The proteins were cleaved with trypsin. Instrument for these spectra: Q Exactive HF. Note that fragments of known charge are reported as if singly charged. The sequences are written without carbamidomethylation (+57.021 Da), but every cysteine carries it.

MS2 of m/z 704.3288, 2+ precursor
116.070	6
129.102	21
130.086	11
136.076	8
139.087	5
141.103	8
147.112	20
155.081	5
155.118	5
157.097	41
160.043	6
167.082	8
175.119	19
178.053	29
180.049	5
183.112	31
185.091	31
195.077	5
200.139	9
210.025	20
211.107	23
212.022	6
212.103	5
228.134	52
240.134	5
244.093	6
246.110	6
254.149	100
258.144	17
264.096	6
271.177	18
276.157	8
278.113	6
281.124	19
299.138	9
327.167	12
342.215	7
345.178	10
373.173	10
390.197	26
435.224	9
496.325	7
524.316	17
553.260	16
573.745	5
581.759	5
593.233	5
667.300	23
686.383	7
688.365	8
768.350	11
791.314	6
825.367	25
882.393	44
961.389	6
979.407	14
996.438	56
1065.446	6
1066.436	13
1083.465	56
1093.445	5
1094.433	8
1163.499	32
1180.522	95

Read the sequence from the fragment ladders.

The precursor at m/z 704.3288 with charge 2+ has a neutral mass of 1406.643 Da.

y series, C-terminal residue first, counted from water plus a proton (19.018):
y1 147.112: +128.094 = K
y2 276.157: +129.045 = E
y3 390.197: +114.040 = N
y4 553.260: +163.063 = Y
y5 667.300: +114.040 = N
y6 768.350: +101.050 = T
y7 825.367: +57.017 = G
y8 882.393: +57.026 = G
y9 996.438: +114.045 = N
y10 1083.465: +87.027 = S
y11 1180.522: +97.057 = P
From the last y ion to the intact peptide (MH+): 227.13 = perhaps A + R, or L/I + N, or Q + V (order unknown)

The steps fix [227.13 Da]PSNGGTNYNEK, where a mass stands for residues that they leave open.

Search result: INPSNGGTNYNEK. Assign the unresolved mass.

IN weighs 227.127, for the gap of 227.13.
Its calculated mass is 1406.643 Da, and the precursor gives 1406.643.

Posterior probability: 99%
Fragment matches: 129.102: y1-H2O, 130.086: y1-NH3, 136.076: imm. Y, 147.112: y1, 157.097: int PS-CO, 167.082: int PS-H2O, 185.091: int PS, 200.139: a2, 211.107: b2-NH3, 212.103: int NP, 228.134: b2, 244.093: int NE, 258.144: y2-H2O, 276.157: y2, 278.113: int NY, 373.173: y3-NH3, 390.197: y3, 553.260: y4, 581.759: y11-H2O++, 667.300: y5, 768.350: y6, 825.367: y7, 882.393: y8, 979.407: y9-NH3, 996.438: y9, 1066.436: y10-NH3, 1083.465: y10, 1163.499: y11-NH3, 1180.522: y11